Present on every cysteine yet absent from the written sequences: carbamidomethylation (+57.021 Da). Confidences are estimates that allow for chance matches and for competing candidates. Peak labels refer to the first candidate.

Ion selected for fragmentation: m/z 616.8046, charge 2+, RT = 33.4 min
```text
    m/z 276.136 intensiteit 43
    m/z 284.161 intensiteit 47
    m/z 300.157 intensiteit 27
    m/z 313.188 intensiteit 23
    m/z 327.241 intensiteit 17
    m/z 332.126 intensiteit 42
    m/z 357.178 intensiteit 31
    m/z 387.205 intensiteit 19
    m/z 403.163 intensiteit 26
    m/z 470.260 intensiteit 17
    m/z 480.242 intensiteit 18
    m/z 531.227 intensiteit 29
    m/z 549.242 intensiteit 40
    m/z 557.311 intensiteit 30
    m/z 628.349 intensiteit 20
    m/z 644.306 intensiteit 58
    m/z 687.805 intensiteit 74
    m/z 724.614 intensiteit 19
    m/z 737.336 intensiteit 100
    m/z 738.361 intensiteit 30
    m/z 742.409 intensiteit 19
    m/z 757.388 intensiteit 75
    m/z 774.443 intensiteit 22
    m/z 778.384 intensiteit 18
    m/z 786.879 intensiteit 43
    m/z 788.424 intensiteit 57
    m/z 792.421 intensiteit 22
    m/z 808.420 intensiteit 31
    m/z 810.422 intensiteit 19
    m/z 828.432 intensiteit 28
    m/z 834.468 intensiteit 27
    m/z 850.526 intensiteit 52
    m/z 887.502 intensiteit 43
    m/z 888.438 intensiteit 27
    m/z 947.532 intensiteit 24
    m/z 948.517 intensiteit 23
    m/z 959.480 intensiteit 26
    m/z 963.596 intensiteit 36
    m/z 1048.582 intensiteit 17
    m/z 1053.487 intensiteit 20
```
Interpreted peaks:
int(AAGI): 313.188
b3: 332.126
int(LMAA): 387.205
b4: 403.163
b6: 531.227
b7: 644.306
b8: 757.388
b9: 888.438
ID: AMEAAGILMAASP, probability 99%
PTMs: none
Formula: C52H89N13O17S2
Theoretical neutral mass: 1231.5941 Da
Precursor mass error: +0.5 ppm
Matched intensity: 22%
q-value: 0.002
Species: Myxococcus xanthus
Observed mass: 1231.595 Da
Stretches of unproven order: A1-E3, A5-G6, A10-P13

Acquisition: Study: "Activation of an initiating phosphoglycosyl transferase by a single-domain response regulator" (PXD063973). Species of origin: Myxococcus xanthus DK 1622. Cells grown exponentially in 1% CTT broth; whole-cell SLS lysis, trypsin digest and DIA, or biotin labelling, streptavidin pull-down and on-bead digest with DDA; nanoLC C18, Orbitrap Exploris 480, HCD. Sample conditions: strain: DK1622 background; material: cells. The sample was digested using trypsin. Instrument = Orbitrap Exploris 480; fragmentation = HCD.